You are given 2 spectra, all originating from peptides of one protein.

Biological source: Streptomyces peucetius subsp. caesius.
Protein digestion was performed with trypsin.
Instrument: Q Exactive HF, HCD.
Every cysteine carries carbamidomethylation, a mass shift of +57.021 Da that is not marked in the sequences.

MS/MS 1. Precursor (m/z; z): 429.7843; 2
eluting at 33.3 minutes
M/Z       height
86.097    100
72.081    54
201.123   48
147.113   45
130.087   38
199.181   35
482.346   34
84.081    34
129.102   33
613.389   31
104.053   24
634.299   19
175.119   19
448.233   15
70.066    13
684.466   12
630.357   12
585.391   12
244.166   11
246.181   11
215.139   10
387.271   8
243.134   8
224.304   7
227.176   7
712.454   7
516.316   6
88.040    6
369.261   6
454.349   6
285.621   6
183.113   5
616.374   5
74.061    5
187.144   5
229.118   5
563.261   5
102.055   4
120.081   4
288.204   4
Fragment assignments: 147.113 y_1 +K, 246.181 y_2 +V, 369.261 b_3 +RLV, 482.346 b_4 +I, 613.389 b_5 +M, 712.454 b_6 +V, 129.102 y_1-H2O, 130.087 y_1-NH3, 454.349 a_4, 585.391 a_5, 72.081 Imm-V, 84.081 Imm-K-NH3, 86.097 Imm-L/I, 104.053 Imm-M
Candidates, best first:
1) RLVIMVK (0.90)

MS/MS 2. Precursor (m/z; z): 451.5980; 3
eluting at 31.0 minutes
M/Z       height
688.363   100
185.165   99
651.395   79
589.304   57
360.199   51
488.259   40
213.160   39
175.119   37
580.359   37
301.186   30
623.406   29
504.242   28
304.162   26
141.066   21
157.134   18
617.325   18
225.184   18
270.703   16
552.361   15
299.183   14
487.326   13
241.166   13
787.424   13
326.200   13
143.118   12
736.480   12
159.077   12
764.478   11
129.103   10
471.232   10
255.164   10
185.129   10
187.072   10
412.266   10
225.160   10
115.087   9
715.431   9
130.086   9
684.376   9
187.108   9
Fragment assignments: 175.119 y_1 +R, 360.199 y_3 +GQ, 488.259 y_4 +Q, 589.304 y_5 +T, 299.183 b_3 +AAR, 412.266 b_4 +L, 255.164 b_5(2+) +P, 580.359 b_6 +A, 651.395 b_7 +A, 326.200 b_7(2+), 764.478 b_8 +L, 471.232 y_4-NH3, 684.376 y_6-H2O, 115.087 a_2, 552.361 a_6, 736.480 a_8
Candidates, best first:
1) AARLPAALTQGQR (0.99)

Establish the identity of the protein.
6-phosphogluconate dehydrogenase, decarboxylating (gndA, A0ABY6IFW0).

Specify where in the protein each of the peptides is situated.
RLVIMVK (71-77), AARLPAALTQGQR (437-449).

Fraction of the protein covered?
Coverage: 20 of 480 residues, 4%.